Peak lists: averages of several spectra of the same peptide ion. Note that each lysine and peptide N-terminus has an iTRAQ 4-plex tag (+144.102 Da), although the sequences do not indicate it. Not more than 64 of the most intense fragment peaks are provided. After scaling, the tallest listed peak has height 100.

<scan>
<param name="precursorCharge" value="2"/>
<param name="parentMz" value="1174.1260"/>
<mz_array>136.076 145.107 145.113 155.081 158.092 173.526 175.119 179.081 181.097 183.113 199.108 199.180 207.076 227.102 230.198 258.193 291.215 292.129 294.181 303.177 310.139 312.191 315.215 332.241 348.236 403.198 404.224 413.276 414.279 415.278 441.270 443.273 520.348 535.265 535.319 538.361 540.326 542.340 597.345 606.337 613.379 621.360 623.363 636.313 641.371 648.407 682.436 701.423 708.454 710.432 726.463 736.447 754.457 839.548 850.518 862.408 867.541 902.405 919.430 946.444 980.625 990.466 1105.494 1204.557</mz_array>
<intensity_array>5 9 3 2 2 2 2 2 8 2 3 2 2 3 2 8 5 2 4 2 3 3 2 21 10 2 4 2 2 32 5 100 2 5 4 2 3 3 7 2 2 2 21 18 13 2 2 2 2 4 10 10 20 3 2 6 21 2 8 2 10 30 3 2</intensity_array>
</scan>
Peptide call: IGQPTLLLYVDAGPETMTQR
Certainty: 99%
Calculated mass: 2346.2375 Da | Matched intensity: 80% | Order taken from the database: P14-E15
Annotated peaks: 136.076 is imm. Y; 145.107 is whole tag; 155.081 is int. GP; 158.092 is y1-NH3; 175.119 is y1; 181.097 is int. PT-H2O; 199.108 is int. PT; 227.102 is int. PE; 230.198 is a1; 258.193 is b1; 294.181 is int. PTL-H2O; 303.177 is y2; 312.191 is int. PTL; 315.215 is b2; 404.224 is y3; 415.278 is a3; 443.273 is b3; 535.265 is y4; 538.361 is int. PTLLL; 540.326 is b4; 613.379 is a5; 623.363 is b5-H2O; 636.313 is y5; 641.371 is b5; 701.423 is int. PTLLLY; 726.463 is a6; 736.447 is b6-H2O; 754.457 is b6; 839.548 is a7; 850.518 is b7-NH3; 862.408 is y7; 867.541 is b7; 902.405 is y8-NH3; 919.430 is y8; 980.625 is b8; 990.466 is y9; 1105.494 is y10; 1204.557 is y11

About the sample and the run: The specimen is from Plasmodium falciparum. Frag. method: HCD.